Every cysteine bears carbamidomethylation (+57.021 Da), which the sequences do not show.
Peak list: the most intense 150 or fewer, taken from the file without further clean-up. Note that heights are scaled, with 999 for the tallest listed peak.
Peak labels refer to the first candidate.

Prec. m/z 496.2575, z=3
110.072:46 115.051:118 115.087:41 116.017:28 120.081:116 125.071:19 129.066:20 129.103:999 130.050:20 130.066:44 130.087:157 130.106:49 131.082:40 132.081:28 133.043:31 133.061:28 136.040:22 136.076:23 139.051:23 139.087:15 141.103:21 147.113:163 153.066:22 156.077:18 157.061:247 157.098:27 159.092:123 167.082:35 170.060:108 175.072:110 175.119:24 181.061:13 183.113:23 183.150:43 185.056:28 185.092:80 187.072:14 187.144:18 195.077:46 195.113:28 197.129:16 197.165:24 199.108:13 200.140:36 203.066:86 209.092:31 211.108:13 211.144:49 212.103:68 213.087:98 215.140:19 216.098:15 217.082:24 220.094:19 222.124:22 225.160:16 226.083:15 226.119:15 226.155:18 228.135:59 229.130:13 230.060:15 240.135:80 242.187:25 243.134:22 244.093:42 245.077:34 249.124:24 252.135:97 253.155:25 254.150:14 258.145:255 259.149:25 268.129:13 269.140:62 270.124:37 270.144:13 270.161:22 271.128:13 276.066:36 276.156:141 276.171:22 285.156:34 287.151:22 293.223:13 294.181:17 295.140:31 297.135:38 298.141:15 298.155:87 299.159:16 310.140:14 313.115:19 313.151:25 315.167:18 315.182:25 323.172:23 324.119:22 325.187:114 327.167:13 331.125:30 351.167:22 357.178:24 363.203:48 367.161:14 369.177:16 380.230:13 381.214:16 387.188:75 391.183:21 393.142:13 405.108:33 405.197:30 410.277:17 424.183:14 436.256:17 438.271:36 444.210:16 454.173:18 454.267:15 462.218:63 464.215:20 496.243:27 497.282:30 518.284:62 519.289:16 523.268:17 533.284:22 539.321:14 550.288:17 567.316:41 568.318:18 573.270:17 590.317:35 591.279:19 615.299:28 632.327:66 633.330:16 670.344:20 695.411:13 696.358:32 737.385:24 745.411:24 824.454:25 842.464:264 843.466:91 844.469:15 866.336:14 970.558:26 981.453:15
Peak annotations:
- y1, 147.113
- y2, 276.156
- y3, 405.197
- y4, 518.284
- y5, 632.327
- y6, 745.411
- y7, 842.464
- y8, 970.558
- b2, 203.066
- b3, 331.125
- y1-H2O, 129.103
- y1-NH3, 130.087
- y2-H2O, 258.145
- y3-H2O, 387.188
- y5-NH3, 615.299
- y7-H2O, 824.454
- b2-H2O, 185.056
- b3-H2O, 313.115
- a2, 175.072
- int PLN, 325.187
- int NLE, 357.178
- int PLNL, 438.271
- int PLNLE, 567.316
- int PLNLEE, 696.358
- immonium W, 159.092
- y2-H2O isotope, 259.149
- y4 isotope, 519.289
- int PLNLE isotope, 568.318
- y5 isotope, 633.330
- y7 isotope, 843.466
- y7 2nd isotope, 844.469
Plausible peptides:
1. SDQWKPLNLEEK | 0.99
Mods: none
Chemical formula: C66H103N17O22
Explained intensity: 46%
Cleavages seen: 10 of 11
Source protein: Eukaryotic translation initiation factor 4 gamma 1 (Eif4g1, Q6NZJ6)
Species: Mus musculus
Residues the ladder does not order: S1-D2

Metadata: Material from Mus musculus was analysed. Conditions of this sample: strain: C57BL/6J; material: isolated lung alveolar type 2 cells; genotype: Sftpc I73T knock-in with Emc3 deletion in AT2 cells (I73T/CreERT;Emc3 flox/flox). Proteolysis: trypsin. The measurements used Q Exactive HF as the mass spectrometer and HCD for fragmentation.